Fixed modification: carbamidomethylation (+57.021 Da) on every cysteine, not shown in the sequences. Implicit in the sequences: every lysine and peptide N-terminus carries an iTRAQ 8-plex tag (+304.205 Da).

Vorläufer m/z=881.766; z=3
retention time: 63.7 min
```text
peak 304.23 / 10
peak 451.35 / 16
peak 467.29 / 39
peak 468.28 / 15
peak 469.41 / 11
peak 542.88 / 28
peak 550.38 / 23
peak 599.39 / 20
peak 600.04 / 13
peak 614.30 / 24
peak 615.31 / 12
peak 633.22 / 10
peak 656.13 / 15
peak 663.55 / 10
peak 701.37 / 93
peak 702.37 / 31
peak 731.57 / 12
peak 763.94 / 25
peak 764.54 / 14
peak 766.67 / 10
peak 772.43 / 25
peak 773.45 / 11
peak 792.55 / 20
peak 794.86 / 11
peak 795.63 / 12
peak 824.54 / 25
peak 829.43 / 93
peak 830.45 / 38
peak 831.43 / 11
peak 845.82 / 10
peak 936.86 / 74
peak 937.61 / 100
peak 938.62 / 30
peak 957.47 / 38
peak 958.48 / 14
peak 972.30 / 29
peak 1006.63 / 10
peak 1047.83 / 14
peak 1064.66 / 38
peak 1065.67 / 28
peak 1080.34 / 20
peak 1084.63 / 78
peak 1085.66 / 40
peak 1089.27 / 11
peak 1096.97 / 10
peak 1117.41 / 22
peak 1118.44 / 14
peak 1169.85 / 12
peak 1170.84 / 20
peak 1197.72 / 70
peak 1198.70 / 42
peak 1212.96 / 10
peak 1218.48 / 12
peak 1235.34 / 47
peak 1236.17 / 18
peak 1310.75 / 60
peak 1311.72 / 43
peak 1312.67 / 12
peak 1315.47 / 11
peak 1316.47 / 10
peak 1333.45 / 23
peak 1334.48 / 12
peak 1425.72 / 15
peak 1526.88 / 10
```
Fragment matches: y2 = 304.23, y3 = 467.29, y4 = 614.30, y5 = 701.37, y6 = 772.43, y7 = 829.43, y8 = 957.47, y9 = 1117.41, y10 = 1218.48, y11 = 1333.45, b4 = 824.54, b5 = 937.61, b6 = 1084.63, b6++ = 542.88, b7 = 1197.72, b8 = 1310.75, b8++ = 656.13, b9 = 1425.72, b10 = 1526.88, b10++ = 763.94, b13++ = 936.86, b14++ = 972.30, b16++ = 1089.27, b17++ = 1170.84, b18++ = 1235.34, y9-H2O++ = 550.38, b15-H2O++ = 1006.63, y4 isotope = 615.31, y5 isotope = 702.37, y6 isotope = 773.45, y7 isotope = 830.45, b5 isotope = 938.62, y8 isotope = 958.48, b6 isotope = 1085.66, y9 isotope = 1118.44, b7 isotope = 1198.70, b8 isotope = 1311.72, y11 isotope = 1334.48
Candidate peptides:
1. YNELLFIIDTCQGASM(ox)YER, very likely, 90%
Formula: C109[13C]7H179N28[15N]O37S2
Calculated monoisotopic mass: 2642.2663 Da
Explained intensity: 77%
Backbone bonds with an ion: 15 of 18

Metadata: The biological source of the sample is Rattus rattus. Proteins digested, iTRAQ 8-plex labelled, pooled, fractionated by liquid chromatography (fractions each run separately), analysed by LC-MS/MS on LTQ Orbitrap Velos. Recorded for this sample: material: INS-1E insulinoma cells; strain: INS-1E. The protease here was trypsin. Acquired on LTQ Orbitrap Velos with CID. Fragments were measured at unit resolution, so match them within 0.5 m/z.